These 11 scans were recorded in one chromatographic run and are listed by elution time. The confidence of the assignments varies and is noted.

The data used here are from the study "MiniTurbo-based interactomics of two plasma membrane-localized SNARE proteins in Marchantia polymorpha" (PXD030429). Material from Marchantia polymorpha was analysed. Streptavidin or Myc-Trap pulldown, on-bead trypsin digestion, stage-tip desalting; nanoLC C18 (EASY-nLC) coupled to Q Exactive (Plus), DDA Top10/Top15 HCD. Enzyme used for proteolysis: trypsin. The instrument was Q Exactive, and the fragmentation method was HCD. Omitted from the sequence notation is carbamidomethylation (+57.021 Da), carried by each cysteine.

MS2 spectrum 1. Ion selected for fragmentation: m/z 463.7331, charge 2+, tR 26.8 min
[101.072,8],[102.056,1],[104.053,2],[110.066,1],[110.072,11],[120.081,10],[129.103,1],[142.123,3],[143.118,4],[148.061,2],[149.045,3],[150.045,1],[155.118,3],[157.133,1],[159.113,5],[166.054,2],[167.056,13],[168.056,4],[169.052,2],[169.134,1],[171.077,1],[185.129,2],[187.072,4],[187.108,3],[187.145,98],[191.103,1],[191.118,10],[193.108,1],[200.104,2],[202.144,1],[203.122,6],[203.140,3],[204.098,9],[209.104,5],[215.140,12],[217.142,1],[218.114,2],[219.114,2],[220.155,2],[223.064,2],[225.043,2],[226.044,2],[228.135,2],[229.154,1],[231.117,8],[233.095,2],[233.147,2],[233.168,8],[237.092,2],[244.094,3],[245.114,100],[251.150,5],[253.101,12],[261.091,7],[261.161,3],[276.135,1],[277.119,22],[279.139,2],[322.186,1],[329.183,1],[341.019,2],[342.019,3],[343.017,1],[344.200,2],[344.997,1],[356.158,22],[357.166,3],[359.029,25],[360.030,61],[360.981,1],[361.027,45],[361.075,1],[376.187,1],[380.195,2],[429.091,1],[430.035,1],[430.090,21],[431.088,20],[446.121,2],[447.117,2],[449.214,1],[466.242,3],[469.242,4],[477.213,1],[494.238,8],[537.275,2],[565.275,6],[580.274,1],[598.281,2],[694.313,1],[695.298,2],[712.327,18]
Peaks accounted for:
y1 +E: 148.061
y3 +HA: 356.158
y4 +I: 469.242
y5 +E: 598.281
y6 +N: 712.327
b2 +TI: 215.140
b3 +N: 329.183
y5-H2O: 580.274
y6-H2O: 694.313
y6-NH3: 695.298
a2: 187.145
IHA internal: 322.186
EIH internal: 380.195
NEIH internal: 494.238
imm E: 102.056
imm H: 110.072
Ranking:
#1 TINEIHAE, probability 0.65
Measured neutral mass: 925.452 Da

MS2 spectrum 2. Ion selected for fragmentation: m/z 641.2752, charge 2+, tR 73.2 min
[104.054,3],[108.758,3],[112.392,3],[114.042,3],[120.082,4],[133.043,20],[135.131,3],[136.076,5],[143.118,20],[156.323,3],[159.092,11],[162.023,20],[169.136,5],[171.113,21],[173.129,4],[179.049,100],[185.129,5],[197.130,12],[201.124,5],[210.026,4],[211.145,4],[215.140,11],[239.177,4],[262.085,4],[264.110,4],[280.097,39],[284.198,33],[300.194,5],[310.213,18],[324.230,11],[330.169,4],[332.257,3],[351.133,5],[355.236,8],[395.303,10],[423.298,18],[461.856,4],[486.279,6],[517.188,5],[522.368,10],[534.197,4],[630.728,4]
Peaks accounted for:
y1 +C: 179.049
y2 +T: 280.097
y3 +A: 351.133
b2 +GI: 171.113
b3 +L: 284.198
b4 +A: 355.236
b5 +M: 486.279
y2-H2O: 262.085
y5-H2O: 534.197
a2: 143.118
LA internal: 185.129
imm M: 104.054
imm C(cam): 133.043
Ranking:
#1 GILAMDESNATC, probability 0.99
Elemental formula: C50H84N14O21S2
Intensity explained: 57%
Bonds covered: 7 of 11
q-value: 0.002
Protein match: Fructose-bisphosphate aldolase (AXG93_4542s1060, A0A176W271)
Species: Marchantia polymorpha
Measured neutral mass: 1280.536 Da

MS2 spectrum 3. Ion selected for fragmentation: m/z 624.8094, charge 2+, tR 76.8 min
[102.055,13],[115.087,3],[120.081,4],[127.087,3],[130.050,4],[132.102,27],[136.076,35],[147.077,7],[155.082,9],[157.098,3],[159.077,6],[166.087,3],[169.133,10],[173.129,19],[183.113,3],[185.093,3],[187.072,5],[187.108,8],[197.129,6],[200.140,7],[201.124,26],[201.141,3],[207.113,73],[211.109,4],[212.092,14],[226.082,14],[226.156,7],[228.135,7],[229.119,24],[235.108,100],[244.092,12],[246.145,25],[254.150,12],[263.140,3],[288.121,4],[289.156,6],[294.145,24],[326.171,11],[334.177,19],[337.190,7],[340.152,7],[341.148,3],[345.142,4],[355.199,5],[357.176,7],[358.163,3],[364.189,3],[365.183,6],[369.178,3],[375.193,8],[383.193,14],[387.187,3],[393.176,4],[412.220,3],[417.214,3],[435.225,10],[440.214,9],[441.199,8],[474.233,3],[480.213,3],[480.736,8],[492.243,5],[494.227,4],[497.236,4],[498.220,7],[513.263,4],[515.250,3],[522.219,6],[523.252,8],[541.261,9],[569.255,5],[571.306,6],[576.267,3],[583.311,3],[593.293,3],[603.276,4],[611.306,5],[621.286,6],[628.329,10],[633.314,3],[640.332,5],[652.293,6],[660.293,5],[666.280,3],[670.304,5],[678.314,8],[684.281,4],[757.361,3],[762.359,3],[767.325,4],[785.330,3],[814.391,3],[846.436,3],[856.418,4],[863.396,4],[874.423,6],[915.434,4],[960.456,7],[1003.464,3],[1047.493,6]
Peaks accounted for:
y5: 633.314
y6 +E: 762.359
y7 +T: 863.396
y8 +P: 960.456
y8++: 480.736
y9 +S: 1047.493
b2 +SI: 201.124
y9-H2O++: 515.250
b2-H2O: 183.113
a2: 173.129
imm E: 102.055
Ranking:
#1 SISPTEEELSR via the M+1 peak, probability 0.55
Measured neutral mass: 1247.604 Da (M+1 peak)

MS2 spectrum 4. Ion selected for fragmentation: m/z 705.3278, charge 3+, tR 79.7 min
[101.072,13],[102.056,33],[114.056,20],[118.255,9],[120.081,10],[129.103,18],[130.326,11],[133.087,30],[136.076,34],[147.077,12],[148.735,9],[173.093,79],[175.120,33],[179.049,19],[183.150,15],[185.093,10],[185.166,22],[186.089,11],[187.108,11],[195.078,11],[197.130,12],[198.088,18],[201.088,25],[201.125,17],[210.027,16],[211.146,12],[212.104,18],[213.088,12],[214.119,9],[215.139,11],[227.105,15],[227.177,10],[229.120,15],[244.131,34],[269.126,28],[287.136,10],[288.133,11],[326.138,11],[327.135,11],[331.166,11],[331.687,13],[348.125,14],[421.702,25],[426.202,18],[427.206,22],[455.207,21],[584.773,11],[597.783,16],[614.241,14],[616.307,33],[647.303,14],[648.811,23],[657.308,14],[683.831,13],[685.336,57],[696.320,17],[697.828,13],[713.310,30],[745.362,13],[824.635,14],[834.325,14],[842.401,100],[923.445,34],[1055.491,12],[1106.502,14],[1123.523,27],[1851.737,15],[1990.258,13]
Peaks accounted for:
y1 +R: 175.120
y5: 616.307
y6 +E: 745.362
y7 +P: 842.401
y7++: 421.702
b2 +VP: 197.130
b7: 713.310
b9 +PL: 923.445
b11 +AE: 1123.523
y2-NH3: 287.136
b11-NH3: 1106.502
AEM[+15.9949] internal: 348.125
PSADQD internal: 614.241
imm Q: 101.072
imm E: 102.056
Ranking:
#1 VPSADQDPLAEM[+15.9949]PESPQER via the M+2 peak, probability 0.90
Elemental formula: C87H138N24O35S
Intensity explained: 30%
Bonds covered: 8 of 18
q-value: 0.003
Measured neutral mass: 2112.962 Da (M+2 peak)

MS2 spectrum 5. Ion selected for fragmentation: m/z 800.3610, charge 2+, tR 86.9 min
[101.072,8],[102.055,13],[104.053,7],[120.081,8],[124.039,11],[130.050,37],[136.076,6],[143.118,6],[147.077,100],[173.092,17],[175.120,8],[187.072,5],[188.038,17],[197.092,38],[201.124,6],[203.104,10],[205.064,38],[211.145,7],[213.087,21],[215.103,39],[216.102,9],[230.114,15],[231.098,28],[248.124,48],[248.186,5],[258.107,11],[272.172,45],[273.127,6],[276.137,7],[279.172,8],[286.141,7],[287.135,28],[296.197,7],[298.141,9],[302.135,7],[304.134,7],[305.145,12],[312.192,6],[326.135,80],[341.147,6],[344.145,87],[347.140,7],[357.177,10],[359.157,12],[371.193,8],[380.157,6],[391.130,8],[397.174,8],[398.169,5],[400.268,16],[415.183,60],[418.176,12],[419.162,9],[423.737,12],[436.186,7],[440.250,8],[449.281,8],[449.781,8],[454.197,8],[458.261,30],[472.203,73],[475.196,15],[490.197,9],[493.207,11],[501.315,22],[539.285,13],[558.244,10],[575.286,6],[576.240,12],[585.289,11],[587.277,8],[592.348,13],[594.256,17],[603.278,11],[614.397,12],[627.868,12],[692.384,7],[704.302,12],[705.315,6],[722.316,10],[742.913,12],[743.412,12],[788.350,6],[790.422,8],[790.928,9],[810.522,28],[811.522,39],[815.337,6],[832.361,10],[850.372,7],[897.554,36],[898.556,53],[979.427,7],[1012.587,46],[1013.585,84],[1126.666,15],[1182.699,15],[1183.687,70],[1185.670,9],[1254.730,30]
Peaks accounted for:
y1 +Q: 147.077
y2 +T: 248.124
y3 +G: 305.145
y4 +M: 436.186
y5 +G: 493.207
y6 +T: 594.256
y8 +GA: 722.316
y9 +Q: 850.372
b2 +GM[+15.9949]: 205.064
b3 +V: 304.134
b4 +D: 419.162
b5 +A: 490.197
b6 +L: 603.278
y1-NH3: 130.050
y2-H2O: 230.114
y2-NH3: 231.098
y3-H2O: 287.135
y4-H2O: 418.176
y5-H2O: 475.196
y6-H2O: 576.240
y8-H2O: 704.302
y9-H2O: 832.361
y10-H2O: 979.427
b6-CH4SO: 539.285
a3: 276.137
a6: 575.286
VDA internal: 286.141
TGMG internal: 347.140
imm Q: 101.072
imm M: 104.053
imm F: 120.081
Ranking:
#1 GM[+15.9949]VDALFQGATGMGTQ, probability 0.99
Elemental formula: C66H106N18O24S2
Intensity explained: 28%
Bonds covered: 13 of 15
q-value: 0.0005
Measured neutral mass: 1598.707 Da

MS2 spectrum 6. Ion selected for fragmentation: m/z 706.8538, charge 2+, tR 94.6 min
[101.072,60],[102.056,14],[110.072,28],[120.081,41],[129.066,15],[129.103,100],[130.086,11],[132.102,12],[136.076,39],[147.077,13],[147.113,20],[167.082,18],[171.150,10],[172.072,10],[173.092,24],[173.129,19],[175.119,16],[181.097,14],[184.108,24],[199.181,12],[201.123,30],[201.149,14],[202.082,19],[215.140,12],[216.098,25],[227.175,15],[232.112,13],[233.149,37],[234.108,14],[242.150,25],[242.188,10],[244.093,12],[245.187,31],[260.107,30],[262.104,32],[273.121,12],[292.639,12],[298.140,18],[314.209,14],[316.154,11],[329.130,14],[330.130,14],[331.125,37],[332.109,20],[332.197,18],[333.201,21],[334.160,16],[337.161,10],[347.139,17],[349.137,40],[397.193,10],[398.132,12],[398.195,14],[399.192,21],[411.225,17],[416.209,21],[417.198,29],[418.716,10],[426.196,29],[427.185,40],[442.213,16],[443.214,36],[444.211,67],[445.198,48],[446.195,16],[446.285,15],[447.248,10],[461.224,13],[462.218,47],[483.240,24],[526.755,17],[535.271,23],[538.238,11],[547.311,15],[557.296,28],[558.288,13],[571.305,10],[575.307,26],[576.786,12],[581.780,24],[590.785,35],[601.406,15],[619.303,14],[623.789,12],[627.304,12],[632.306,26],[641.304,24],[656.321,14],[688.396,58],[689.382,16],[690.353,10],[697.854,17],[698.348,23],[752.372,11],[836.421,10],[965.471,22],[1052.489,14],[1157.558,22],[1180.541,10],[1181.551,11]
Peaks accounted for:
y1 +L: 132.102
y2 +T: 233.149
b2 +KL: 242.188
b5 +EEA: 571.305
b7 +HQ: 836.421
b7++: 418.716
b8 +E: 965.471
b8++: 483.240
b9 +S: 1052.489
b9++: 526.755
b10 +Q: 1180.541
b10++: 590.785
b11++ +T: 641.304
y2-H2O: 215.140
b6-H2O: 690.353
b10-H2O++: 581.780
b11-H2O++: 632.306
parent-H2O++: 697.854
parent-NH3++: 698.348
imm Q: 101.072
imm E: 102.056
imm H: 110.072
b10 13C: 1181.551
Ranking:
#1 KLEEAHQESQTL, probability 0.99
Elemental formula: C59H97N17O23
Intensity explained: 22%
Bonds covered: 7 of 11
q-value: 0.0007
Protein match: t-SNARE coiled-coil homology domain-containing protein (AXG93_1160s1150, A0A176VLB9)
Species: Marchantia polymorpha
Measured neutral mass: 1411.693 Da

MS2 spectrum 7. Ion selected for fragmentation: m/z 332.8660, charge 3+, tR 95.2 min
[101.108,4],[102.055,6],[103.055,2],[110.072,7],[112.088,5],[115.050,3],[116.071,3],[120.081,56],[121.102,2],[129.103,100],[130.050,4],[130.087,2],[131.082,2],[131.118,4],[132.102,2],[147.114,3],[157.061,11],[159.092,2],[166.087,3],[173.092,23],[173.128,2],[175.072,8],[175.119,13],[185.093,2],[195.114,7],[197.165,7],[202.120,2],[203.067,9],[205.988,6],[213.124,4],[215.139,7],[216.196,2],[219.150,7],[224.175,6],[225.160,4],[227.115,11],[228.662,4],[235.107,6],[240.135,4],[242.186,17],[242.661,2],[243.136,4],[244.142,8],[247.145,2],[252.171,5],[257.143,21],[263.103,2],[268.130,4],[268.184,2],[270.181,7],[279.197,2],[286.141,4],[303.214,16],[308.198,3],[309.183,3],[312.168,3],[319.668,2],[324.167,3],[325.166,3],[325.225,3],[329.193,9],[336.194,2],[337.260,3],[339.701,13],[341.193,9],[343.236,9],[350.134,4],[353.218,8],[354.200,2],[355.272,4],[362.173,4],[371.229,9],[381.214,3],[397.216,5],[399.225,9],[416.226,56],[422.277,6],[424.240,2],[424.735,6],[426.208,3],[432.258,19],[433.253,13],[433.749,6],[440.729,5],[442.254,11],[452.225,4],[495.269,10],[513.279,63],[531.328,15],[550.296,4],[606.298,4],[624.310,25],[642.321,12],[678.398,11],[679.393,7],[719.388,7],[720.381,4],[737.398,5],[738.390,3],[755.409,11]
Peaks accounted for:
y2 +PG: 173.092
y3 +R: 329.193
y4 +S: 416.226
y5 +P: 513.279
y5++: 257.143
y6 +E: 642.321
y7 +L: 755.409
y8++ +K: 442.254
b2 +IK: 242.186
b3 +L: 355.272
b4++ +E: 242.661
y3-NH3: 312.168
y5-H2O: 495.269
y6-H2O: 624.310
y7-H2O: 737.398
y8-H2O++: 433.253
b2-H2O: 224.175
b2-NH3: 225.160
b3-H2O: 337.260
PSR internal: 341.193
KLE-H2O internal: 353.218
KLE internal: 371.229
imm K: 101.108
imm E: 102.055
imm R-NH3: 112.088
Ranking:
#1 IKLEPSRPG, probability 0.99
Elemental formula: C44H77N13O13
Intensity explained: 38%
Bonds covered: 7 of 8
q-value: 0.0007
Protein match: RRM domain-containing protein (AXG93_4324s1470, A0A176W012)
Species: Marchantia polymorpha
Measured neutral mass: 995.576 Da

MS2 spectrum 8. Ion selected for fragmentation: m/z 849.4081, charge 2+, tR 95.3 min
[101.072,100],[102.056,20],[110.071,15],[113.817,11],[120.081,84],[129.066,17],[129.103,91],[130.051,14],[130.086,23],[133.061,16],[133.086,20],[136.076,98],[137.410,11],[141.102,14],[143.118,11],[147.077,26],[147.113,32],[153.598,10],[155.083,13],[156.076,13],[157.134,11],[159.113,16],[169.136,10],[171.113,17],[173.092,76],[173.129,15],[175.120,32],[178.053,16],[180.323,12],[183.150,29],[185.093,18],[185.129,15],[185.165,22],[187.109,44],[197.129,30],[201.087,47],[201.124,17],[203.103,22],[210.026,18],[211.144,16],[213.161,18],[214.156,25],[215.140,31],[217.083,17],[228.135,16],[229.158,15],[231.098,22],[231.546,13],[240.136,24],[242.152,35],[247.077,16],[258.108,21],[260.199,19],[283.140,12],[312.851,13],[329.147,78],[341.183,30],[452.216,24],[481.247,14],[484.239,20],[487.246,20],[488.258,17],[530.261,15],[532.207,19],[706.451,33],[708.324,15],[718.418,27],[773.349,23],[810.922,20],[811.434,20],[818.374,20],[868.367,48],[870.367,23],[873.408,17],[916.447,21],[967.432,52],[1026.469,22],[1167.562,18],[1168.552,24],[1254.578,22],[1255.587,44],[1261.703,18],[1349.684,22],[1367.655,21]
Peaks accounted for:
y1 +K: 147.113
y4 +SSM: 452.216
y8: 868.367
y9 +V: 967.432
y11 +SI: 1167.562
y12 +S: 1254.578
y13 +L: 1367.655
b2 +AE: 201.087
b3 +Q: 329.147
y1-H2O: 129.103
y1-NH3: 130.086
y13-H2O: 1349.684
b8-NH3: 811.434
a2: 173.092
imm Q: 101.072
imm E: 102.056
y12 13C: 1255.587
Ranking:
#1 AEQLSSIVSEEASSMK via the M+2 peak, probability 0.90
Elemental formula: C69H118N18O29S
Intensity explained: 34%
Bonds covered: 8 of 15
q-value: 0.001
Measured neutral mass: 1696.802 Da (M+2 peak)

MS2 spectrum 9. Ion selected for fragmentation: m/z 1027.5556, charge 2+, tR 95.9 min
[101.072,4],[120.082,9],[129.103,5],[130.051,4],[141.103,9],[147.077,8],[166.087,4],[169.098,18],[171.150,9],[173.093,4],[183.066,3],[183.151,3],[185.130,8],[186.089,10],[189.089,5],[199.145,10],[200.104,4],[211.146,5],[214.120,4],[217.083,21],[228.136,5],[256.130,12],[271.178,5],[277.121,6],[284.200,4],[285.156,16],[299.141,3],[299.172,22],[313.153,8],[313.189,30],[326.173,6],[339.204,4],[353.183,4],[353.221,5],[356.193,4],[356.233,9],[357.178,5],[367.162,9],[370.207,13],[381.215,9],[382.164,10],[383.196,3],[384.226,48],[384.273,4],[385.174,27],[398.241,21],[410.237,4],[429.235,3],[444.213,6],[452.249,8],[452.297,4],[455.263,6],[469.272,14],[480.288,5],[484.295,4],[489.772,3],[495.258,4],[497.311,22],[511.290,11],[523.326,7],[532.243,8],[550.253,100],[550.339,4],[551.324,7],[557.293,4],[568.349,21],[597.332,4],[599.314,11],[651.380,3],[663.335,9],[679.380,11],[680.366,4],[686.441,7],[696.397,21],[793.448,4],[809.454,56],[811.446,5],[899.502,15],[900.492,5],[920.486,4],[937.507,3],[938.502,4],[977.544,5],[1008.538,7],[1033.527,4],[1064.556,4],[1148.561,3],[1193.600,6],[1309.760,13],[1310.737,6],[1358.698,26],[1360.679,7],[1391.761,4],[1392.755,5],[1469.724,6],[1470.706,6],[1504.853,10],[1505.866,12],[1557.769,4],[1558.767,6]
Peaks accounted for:
y1 +F: 166.087
y3 +SE: 382.164
y5 +PA: 550.253
y6 +I: 663.335
y10: 1033.527
y11 +D: 1148.561
y13 +PI: 1358.698
y15 +AQ: 1557.769
b2 +VV: 199.145
b3 +N: 313.189
b4 +A: 384.226
b5 +L: 497.311
b6 +A: 568.349
b7 +Q: 696.397
b8 +P: 793.448
b14: 1391.761
b15 +I: 1504.853
y2-H2O: 277.121
y5-H2O: 532.243
y14-NH3: 1469.724
b5-NH3: 480.288
b6-H2O: 550.339
b6-NH3: 551.324
b7-NH3: 679.380
a2: 171.150
PA-CO internal: 141.103
PA internal: 169.098
PI-CO internal: 183.151
AL internal: 185.130
NA internal: 186.089
SE-CO internal: 189.089
AQ internal: 200.104
PI internal: 211.146
VN internal: 214.120
SE internal: 217.083
PAS internal: 256.130
VNA internal: 285.156
NAL internal: 299.172
PID internal: 326.173
QPI internal: 339.204
NALA internal: 370.207
PIDG internal: 383.196
PASE internal: 385.174
VNAL internal: 398.241
PIDGK internal: 511.290
imm Q: 101.072
imm F: 120.082
b14 13C: 1392.755
b15 13C: 1505.866
y15 13C: 1558.767
Ranking:
#1 VVNALAQPIDGKGQIPASEF, probability 0.90
Elemental formula: C92H148N24O29
Intensity explained: 65%
Bonds covered: 13 of 19
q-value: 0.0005
Protein match: ATP synthase subunit alpha, chloroplastic (atpA, P06283)
Species: Marchantia polymorpha
Measured neutral mass: 2053.097 Da

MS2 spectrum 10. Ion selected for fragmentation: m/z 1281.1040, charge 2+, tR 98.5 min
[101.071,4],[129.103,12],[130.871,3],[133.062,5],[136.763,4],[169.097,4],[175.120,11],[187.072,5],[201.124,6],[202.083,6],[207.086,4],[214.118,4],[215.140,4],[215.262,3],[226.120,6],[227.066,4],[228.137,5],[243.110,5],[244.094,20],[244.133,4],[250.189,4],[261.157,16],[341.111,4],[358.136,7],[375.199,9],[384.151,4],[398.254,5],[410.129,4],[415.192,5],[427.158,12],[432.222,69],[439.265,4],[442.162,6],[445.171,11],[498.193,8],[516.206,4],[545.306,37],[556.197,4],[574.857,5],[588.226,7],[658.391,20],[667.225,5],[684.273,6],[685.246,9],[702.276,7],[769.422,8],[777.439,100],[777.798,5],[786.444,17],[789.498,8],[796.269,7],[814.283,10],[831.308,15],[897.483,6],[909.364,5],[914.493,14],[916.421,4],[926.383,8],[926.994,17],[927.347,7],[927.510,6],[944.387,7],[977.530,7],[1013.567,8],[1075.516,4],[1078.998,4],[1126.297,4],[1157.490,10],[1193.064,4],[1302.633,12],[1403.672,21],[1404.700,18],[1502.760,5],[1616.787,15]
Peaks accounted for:
y2 +NK: 261.157
y3 +N: 375.199
y4 +G: 432.222
y5 +L: 545.306
y6 +L: 658.391
y7 +Q: 786.444
y8 +Q: 914.493
y9 +V: 1013.567
y11 +CE: 1302.633
y12 +T: 1403.672
y13 +V: 1502.760
y14 +N: 1616.787
b2 +DQ: 244.094
b3 +N: 358.136
b4 +S: 445.171
b5 +A: 516.206
b7 +GE: 702.276
b8 +E: 831.308
b9 +I: 944.387
b11 +NV: 1157.490
y1-H2O: 129.103
y2-NH3: 244.133
y4-NH3: 415.192
y7-NH3: 769.422
y8-NH3: 897.483
b2-NH3: 227.066
b3-NH3: 341.111
b4-H2O: 427.158
b5-H2O: 498.193
b6-NH3: 556.197
b7-NH3: 685.246
b8-NH3: 814.283
b9-H2O: 926.383
GE internal: 187.072
VT internal: 201.124
NS internal: 202.083
NV internal: 214.118
QN internal: 243.110
imm Q: 101.071
Ranking:
#1 DQNSAGEEINVTCEVQQLLGNNK via the M+1 peak, probability 0.99
Elemental formula: C103H170N32O42S
Intensity explained: 60%
Bonds covered: 18 of 22
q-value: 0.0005
Protein match: ATP synthase subunit beta, chloroplastic (atpB, P06284)
Species: Marchantia polymorpha
Measured neutral mass: 2560.193 Da (M+1 peak)

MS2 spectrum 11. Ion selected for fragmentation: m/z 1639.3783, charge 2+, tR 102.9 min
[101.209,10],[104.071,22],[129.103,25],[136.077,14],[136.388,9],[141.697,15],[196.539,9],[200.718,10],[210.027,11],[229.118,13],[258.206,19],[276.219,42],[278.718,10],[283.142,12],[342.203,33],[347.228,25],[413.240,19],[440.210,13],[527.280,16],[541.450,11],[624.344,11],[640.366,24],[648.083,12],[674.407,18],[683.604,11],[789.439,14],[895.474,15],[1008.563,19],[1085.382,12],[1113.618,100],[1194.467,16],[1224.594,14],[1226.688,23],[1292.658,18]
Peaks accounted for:
y3 +KLS: 347.228
y6 +VEV: 674.407
y7 +D: 789.439
y11: 1113.618
y12 +L: 1226.688
b3 +LID: 342.203
b6 +LAN: 640.366
ANP internal: 283.142
IDLA internal: 413.240
Ranking:
#1 LIDLANPNAQTIDALMQLDLPAGVDVEVKLS via the M+1 peak, probability 0.60
Measured neutral mass: 3276.742 Da (M+1 peak)